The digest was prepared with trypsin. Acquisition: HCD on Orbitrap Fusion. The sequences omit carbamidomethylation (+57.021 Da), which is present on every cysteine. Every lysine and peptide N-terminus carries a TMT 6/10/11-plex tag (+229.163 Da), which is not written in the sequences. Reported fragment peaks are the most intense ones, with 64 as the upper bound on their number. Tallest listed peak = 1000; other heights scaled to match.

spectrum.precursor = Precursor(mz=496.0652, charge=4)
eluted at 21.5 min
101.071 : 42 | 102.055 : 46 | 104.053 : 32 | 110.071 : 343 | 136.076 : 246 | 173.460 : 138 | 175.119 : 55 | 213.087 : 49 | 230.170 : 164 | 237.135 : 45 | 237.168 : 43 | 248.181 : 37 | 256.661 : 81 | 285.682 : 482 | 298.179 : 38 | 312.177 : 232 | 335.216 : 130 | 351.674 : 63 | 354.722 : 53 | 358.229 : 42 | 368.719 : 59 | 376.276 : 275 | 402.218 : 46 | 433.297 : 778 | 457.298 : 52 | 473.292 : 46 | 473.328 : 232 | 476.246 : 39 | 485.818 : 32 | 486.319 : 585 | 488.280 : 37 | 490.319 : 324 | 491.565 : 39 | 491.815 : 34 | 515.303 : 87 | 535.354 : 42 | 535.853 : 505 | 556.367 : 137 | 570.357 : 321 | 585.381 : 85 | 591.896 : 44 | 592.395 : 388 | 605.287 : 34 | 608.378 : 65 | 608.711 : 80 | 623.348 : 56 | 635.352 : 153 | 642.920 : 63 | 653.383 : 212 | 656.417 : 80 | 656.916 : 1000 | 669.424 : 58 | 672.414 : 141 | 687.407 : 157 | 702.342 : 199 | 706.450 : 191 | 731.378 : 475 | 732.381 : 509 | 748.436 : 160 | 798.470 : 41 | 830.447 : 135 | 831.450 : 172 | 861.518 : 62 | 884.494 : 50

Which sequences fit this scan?
KVLGDVIEVHGK
ID confidence: very strong

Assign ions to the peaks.
y1 = 376.276, y2 = 433.297, y3 = 570.357, y3++ = 285.682, y4 = 669.424, y4++ = 335.216, y5 = 798.470, b5++ = 486.319, b6++ = 535.853, b7++ = 592.395, b8++ = 656.916, b9++ = 706.450, p-H2O++++ = 491.565, int. VH = 237.135, immonium E = 102.055, immonium H = 110.071, cleaved tag = 230.170, p-H2O++++ isotope = 491.815

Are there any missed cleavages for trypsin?
1 in total, after K1.

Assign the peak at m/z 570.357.
The peak at m/z 570.357 is the ion y3, which here means the last 3 residues (HGK), charge 1+.

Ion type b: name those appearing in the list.
b5, b6, b7, b8 and b9.